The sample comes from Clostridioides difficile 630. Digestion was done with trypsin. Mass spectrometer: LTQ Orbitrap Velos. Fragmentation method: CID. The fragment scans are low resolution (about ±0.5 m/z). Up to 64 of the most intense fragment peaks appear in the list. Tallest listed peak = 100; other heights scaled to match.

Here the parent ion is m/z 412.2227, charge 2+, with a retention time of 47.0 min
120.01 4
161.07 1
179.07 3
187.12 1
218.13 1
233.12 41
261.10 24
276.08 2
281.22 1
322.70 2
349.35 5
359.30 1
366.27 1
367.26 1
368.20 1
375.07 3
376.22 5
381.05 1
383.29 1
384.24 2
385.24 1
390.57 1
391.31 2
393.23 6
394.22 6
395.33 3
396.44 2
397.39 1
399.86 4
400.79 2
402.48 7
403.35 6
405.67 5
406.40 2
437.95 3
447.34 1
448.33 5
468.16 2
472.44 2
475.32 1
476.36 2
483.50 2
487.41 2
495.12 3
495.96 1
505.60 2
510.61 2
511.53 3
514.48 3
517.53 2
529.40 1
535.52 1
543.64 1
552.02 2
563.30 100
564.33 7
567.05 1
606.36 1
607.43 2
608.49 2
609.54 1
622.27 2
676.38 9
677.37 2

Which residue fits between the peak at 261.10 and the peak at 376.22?
The observed gap, 115.12, agrees with the residue mass of aspartate (D), 115.03.

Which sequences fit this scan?
FLDVMAK
Chance of being right: 99%

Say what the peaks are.
y3: 349.35
y4: 448.33
y5: 563.30
y6: 676.38
b2: 261.10
b3: 376.22
a2: 233.12
y5 M+1: 564.33

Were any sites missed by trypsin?
Zero missed sites.

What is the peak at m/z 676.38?
The annotation at m/z 676.38 is y6, which stands for the last 6 residues (LDVMAK), charge 1+.

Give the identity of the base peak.
Assignment for m/z 563.30: y5, i.e. the last 5 residues (DVMAK), charge 1+.

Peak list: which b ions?
b2 and b3.